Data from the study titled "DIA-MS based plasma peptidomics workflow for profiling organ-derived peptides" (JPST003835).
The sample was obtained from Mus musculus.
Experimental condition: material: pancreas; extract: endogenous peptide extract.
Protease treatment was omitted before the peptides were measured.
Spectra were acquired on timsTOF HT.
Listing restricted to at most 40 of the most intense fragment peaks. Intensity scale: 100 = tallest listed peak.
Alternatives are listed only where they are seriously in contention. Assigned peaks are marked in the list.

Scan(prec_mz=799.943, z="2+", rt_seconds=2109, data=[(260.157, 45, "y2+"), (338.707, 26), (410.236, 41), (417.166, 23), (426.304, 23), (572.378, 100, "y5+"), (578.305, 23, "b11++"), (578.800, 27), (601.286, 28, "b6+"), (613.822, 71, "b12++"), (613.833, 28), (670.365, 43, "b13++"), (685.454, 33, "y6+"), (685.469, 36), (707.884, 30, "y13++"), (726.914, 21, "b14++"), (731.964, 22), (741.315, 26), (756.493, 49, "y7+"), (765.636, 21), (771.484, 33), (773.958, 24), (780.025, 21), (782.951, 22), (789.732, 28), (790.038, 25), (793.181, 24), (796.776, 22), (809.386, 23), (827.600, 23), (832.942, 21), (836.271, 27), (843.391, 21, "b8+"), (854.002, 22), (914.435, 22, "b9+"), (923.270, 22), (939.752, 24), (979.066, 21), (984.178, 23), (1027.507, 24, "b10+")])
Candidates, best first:
1. ALEATDNQAIKALLQ (prob. 0.99)
Mods: none; Monoisotopic mass: 1597.8675 Da; Matched intensity: 43%; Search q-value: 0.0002; Source protein: Myotrophin (Mtpn, P62774); Species: Mus musculus; Residues the ladder does not order: A1-L2, E3-D6, N7-Q8